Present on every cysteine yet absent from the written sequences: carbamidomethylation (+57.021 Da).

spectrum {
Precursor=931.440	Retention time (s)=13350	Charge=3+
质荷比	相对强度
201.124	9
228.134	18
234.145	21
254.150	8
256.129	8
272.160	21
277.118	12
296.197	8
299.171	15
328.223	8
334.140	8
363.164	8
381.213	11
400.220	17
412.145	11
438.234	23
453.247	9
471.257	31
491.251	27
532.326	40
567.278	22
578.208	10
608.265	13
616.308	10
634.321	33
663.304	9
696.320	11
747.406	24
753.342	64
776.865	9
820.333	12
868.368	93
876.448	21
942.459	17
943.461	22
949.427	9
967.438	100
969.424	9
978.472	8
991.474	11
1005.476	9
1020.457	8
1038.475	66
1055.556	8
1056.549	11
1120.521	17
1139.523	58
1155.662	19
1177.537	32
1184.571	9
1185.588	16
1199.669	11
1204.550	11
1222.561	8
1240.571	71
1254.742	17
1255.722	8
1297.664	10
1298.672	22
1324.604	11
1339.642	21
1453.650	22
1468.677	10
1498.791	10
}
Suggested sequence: TAVQAYLEDEGFEVTTAVDGEEGFSK (confidence 90%)
Monoisotopic mass: 2791.2712 Da
Bonds covered: 22 of 25
Observed mass: 2791.298 Da
Stretches of unproven order: T1-V3, S25-K26
Ions assigned: 201.124 VT internal | 228.134 VQ internal | 234.145 y2+ | 254.150 b3-H2O+ | 272.160 b3+ | 277.118 FE internal | 299.171 AVQ internal | 334.140 EGF internal | 363.164 QAY internal | 381.213 y3+ | 400.220 b4+ | 438.234 y4+ | 453.247 b5-H2O+ | 471.257 b5+ | 567.278 y5+ | 616.308 b6-H2O+ | 634.321 b6+ | 696.320 y6+ | 747.406 b7+ | 753.342 y7+ | 868.368 y8+ | 876.448 b8+ | 949.427 y9-H2O+ | 967.438 y9+ | 991.474 b9+ | 1020.457 y10-H2O+ | 1038.475 y10+ | 1120.521 b10+ | 1139.523 y11+ | 1177.537 b11+ | 1222.561 y12-H2O+ | 1240.571 y12+ | 1324.604 b12+ | 1339.642 y13+ | 1453.650 b13+ | 1468.677 y14+

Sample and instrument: Conditions of this sample: organism: Synechococcus; treatment: cyanophage infection. Digestion was done with trypsin. MS2 spectra: HCD, acquired on Q Exactive.